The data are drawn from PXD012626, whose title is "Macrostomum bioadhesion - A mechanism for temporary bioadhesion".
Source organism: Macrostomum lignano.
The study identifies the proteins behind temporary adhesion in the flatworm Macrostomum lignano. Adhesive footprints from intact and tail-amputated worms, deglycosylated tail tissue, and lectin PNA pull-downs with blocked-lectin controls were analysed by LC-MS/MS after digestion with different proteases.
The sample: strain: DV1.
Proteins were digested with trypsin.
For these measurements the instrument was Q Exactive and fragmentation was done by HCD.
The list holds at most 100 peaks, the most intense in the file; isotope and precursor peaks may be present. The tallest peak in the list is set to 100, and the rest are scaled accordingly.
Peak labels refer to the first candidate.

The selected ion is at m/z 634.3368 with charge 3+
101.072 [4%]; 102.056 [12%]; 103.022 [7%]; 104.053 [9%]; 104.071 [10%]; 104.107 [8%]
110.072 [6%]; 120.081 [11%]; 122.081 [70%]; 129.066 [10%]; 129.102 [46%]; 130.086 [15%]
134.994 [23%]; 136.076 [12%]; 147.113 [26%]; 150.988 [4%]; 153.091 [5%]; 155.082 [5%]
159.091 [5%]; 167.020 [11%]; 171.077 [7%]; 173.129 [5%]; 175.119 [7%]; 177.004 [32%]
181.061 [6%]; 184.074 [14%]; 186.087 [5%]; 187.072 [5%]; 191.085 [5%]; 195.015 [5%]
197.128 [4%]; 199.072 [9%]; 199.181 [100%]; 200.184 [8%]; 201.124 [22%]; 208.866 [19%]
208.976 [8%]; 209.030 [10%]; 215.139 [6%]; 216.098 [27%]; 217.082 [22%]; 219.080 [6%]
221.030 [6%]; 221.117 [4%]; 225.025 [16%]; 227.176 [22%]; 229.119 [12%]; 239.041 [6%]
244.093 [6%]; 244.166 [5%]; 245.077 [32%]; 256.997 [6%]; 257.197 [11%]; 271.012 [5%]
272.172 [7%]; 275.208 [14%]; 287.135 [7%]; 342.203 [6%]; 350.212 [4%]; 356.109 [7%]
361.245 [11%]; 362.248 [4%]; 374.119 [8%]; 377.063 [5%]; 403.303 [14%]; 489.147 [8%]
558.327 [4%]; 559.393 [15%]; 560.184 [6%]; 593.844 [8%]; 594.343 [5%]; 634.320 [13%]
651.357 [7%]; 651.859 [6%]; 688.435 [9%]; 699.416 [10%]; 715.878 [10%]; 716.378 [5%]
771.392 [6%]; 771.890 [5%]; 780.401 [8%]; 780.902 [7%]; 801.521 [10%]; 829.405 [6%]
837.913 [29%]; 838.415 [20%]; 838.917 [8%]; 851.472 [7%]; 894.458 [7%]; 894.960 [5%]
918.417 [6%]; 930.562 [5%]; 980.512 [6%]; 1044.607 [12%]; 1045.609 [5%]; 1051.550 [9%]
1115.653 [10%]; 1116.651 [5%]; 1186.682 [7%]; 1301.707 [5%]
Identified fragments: 147.113 y1, 275.208 y2, 403.303 y3, 559.393 y5, 688.435 y6, 801.521 y7, 930.562 y8, 1044.607 y9, 1115.653 y10, 558.327 y10²⁺, 1186.682 y11, 593.844 y11²⁺, 1301.707 y12, 651.357 y12²⁺, 715.878 y13²⁺, 780.401 y14²⁺, 837.913 y15²⁺, 894.458 y16²⁺, 227.176 b2, 342.203 b3, 129.102 y1-H2O, 130.086 y1-NH3, 257.197 y2-H2O, 771.392 y14-H2O²⁺, 829.405 y15-NH3²⁺, 199.181 a2, 356.109 internal-DEE-H2O, 374.119 internal-DEE, 489.147 internal-DEED, 102.056 E immonium, 200.184 a2 13C, 594.343 y11²⁺ 13C, 651.859 y12²⁺ 13C, 716.378 y13²⁺ 13C, 771.890 y14-H2O²⁺ 13C, 780.902 y14²⁺ 13C, 838.415 y15²⁺ 13C, 838.917 y15²⁺ 13C2, 894.960 y16²⁺ 13C, 1045.609 y9 13C, 1116.651 y10 13C
Likeliest peptide: LLDEEDAANELEGVKKK, high
Modified residues: none; Chemical formula: C81H137N21O31; Theoretical neutral mass: 1899.9789 Da; Mass error: +5.1 ppm; Bonds covered: 15 of 16; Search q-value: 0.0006; Observed mass: 1899.989 Da